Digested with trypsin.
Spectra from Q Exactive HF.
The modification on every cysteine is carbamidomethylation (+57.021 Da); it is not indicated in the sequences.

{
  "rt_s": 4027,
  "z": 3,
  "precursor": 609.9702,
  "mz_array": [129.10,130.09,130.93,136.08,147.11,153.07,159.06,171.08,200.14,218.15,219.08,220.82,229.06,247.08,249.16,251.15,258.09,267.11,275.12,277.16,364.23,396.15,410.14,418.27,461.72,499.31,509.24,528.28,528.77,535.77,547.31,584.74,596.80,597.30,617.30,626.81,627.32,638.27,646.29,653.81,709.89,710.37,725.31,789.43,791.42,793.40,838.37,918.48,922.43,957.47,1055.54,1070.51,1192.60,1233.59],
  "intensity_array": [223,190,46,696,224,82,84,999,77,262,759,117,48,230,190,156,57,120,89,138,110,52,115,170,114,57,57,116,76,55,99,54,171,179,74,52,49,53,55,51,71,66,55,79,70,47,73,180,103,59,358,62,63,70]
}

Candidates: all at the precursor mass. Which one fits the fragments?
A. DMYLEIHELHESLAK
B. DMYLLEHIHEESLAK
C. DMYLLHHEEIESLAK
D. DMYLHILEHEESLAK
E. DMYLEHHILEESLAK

Chosen: C (DMYLLHHEEIESLAK).

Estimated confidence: very strong, 99%
What each peak is:
y1: 147.11
y2: 218.15
y4: 418.27
y8: 918.48
y9: 1055.54
y9++: 528.28
y10: 1192.60
y10++: 596.80
y12++: 709.89
y13++: 791.42
b2: 247.08
b3: 410.14
y1-H2O: 129.10
y1-NH3: 130.09
y2-H2O: 200.14
b2-H2O: 229.06
a2: 219.08
int. LH: 251.15
int. YL: 277.16
int. HEE: 396.15
imm Y: 136.08